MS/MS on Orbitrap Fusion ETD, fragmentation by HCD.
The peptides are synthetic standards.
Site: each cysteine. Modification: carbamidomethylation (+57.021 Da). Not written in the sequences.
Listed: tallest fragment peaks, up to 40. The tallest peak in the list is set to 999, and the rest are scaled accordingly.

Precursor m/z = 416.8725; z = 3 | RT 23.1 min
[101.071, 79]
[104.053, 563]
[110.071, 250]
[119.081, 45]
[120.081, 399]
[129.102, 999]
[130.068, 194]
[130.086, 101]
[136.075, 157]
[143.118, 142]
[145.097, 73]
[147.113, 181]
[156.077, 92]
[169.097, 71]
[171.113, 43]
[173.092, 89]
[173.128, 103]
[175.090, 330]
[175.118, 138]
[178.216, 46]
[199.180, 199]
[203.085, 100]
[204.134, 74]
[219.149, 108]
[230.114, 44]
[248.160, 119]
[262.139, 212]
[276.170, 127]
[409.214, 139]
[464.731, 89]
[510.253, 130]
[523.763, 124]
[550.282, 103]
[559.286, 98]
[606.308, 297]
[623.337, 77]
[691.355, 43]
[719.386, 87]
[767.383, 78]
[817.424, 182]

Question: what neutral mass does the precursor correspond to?
That works out to 1247.596 Da: (m/z − 1.00728) × 3.

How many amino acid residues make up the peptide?
Residues: 11.

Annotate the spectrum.
101.071 immonium Q, 104.053 immonium M, 110.071 immonium H, 120.081 immonium F, 145.097 int(AT-CO), 173.092 int(AT), 175.090 a2, 203.085 b2, 230.114 int(TQ), 262.139 y2, 276.170 int(FK), 409.214 y3, 464.731 y8-NH3^2, 510.253 y4, 523.763 y9^2, 550.282 y10-H2O^2, 559.286 y10^2, 606.308 y5-NH3, 623.337 y5, 817.424 y7

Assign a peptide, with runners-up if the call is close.
MATQGHLTFKD (99%)

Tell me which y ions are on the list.
y2, y3, y4, y5, y7, y9 and y10.

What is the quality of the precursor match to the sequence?
Since the calculated m/z is 416.8729, the error works out to -0.9 ppm.

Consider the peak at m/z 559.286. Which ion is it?
That's y10^2 at m/z 559.286, in other words the last 10 residues (ATQGHLTFKD), charge 2+.

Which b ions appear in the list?
b2.